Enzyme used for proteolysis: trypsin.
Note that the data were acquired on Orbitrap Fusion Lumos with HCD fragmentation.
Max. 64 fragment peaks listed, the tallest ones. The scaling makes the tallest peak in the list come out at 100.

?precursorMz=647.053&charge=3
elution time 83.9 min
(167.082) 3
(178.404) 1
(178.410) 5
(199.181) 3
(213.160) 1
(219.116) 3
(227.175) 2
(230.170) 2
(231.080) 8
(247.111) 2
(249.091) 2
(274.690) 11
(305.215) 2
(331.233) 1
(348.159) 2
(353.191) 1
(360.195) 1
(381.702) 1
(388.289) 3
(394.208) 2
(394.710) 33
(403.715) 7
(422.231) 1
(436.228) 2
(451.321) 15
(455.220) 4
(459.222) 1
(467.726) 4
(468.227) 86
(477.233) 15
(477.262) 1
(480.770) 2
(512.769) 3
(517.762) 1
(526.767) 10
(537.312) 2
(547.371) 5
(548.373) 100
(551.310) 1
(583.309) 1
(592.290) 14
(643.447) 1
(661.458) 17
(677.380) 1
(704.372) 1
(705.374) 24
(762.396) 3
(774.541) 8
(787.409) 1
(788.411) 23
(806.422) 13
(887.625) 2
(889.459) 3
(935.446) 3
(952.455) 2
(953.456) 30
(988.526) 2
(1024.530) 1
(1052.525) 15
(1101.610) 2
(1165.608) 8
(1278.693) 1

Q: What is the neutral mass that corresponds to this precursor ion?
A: The m/z less the proton mass (1.00728), all multiplied by 3, is 1938.137 Da.

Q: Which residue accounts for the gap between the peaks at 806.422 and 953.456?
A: Observed difference: 147.034. Matching residue: methionine (M) with oxidation. Residue mass: 147.035.

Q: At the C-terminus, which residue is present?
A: Lysine, written K.

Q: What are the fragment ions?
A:
451.32: y1 +K[TMTpro]
548.37: y2 +P
274.69: y2++
661.46: y3 +L
331.23: y3++
774.54: y4 +I
887.63: y5 +L
477.26: b2 +[TMTpro]-GD
592.29: b3 +D
705.37: b4 +I
806.42: b5 +T
953.46: b6 +M[Oxidation]
1052.53: b7 +V
1165.61: b8 +L
1278.69: b9 +I
643.45: y3-H2O
788.41: b5-H2O
889.46: b6-CH4SO
935.45: b6-H2O
988.53: b7-CH4SO
1101.61: b8-CH4SO
677.38: a4
1024.53: a7
199.18: int(LI-CO)
213.16: int(VL)
219.12: int(M[Oxidation]V-CO)
227.18: int(LI)
231.08: int(TM[Oxidation]-H2O)
247.11: int(M[Oxidation]V)
249.09: int(TM[Oxidation])
348.16: int(TM[Oxidation]V)
360.20: int(M[Oxidation]VL)
305.22: whole tag

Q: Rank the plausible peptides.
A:
#1 [TMTpro]-GDDITM[Oxidation]VLILPK[TMTpro] | 99%